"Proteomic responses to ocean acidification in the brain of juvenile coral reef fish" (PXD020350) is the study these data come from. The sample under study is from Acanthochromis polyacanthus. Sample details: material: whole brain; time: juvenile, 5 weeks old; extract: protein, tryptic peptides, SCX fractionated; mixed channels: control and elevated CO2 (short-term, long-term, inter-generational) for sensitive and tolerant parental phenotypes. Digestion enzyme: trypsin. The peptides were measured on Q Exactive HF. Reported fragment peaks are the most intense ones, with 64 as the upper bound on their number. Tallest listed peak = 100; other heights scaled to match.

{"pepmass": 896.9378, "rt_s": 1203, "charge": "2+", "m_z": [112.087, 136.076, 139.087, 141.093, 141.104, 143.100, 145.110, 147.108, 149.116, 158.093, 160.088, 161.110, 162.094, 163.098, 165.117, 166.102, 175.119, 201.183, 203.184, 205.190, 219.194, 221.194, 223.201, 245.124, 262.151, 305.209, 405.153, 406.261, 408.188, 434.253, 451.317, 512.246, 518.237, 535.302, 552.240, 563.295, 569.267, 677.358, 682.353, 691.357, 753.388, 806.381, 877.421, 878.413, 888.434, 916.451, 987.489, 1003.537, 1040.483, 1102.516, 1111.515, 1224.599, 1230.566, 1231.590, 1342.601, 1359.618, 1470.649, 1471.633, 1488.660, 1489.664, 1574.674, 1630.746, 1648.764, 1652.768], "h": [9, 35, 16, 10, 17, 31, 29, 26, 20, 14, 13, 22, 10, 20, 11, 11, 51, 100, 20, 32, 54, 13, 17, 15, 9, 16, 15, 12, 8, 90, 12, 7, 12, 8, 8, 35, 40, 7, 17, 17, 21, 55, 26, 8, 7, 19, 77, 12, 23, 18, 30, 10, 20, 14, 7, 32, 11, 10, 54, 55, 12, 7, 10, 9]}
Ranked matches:
1. (+304.21)-EEQDAYAIGSYSR - 0.99
PTMs: an iTRAQ 8-plex tag on the N-terminus | Molecular formula: C70[13C]7H117N20[15N]O28 | Precursor error: +1.6 ppm | Explained intensity: 49%
Fragment matches: 175.119 (y1); 262.151 (y2); 512.246 (y4); 569.267 (y5); 682.353 (y6); 753.388 (y7); 916.451 (y8); 987.489 (y9); 1102.516 (y10); 1230.566 (y11); 1359.618 (y12); 434.253 (b1); 563.295 (b2); 691.357 (b3); 806.381 (b4); 877.421 (b5); 1040.483 (b6); 1111.515 (b7); 1224.599 (b8); 158.093 (y1-NH3); 245.124 (y2-NH3); 408.188 (y3-NH3); 552.240 (y5-NH3); 1342.601 (y12-NH3); 406.261 (a1); 535.302 (a2); 112.087 (Imm-R-NH3); 136.076 (Imm-Y)